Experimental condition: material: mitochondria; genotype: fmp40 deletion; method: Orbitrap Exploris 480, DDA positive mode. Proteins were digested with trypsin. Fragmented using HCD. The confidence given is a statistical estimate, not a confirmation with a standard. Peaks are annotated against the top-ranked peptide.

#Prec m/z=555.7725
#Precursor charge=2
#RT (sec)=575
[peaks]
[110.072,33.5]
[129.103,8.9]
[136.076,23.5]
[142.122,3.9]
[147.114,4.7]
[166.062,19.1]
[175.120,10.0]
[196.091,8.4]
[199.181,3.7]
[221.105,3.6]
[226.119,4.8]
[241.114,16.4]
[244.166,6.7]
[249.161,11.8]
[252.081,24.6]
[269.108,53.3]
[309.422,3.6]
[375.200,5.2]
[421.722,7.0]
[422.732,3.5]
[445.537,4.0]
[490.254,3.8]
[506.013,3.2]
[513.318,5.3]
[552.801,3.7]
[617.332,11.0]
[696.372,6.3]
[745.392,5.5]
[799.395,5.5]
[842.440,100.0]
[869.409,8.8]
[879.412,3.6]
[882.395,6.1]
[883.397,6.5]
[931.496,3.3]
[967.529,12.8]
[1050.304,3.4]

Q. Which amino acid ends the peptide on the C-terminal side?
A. R (arginine).

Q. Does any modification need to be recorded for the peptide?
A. No modifications to list.

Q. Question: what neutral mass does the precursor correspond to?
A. M = (m/z − 1.00728) × 2 = 1109.530 Da.

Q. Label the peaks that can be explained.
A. [(175.120, "y1"), (375.200, "y3"), (617.332, "y5"), (745.392, "y6"), (842.440, "y7"), (421.722, "y7 2+"), (490.254, "y8 2+"), (269.108, "b2"), (241.114, "a2"), (226.119, "internal PQ"), (110.072, "imm. H")]

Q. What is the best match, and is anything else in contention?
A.
1. MHPQLEAER (confidence 0.99)

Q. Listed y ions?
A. y1, y3, y5, y6, y7 and y8.

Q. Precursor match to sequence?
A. Calculation gives m/z 555.7717, hence an error of +1.5 ppm.

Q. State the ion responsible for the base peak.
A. Peak m/z 842.440 -> y7: the last 7 residues (PQLEAER), charge 1+.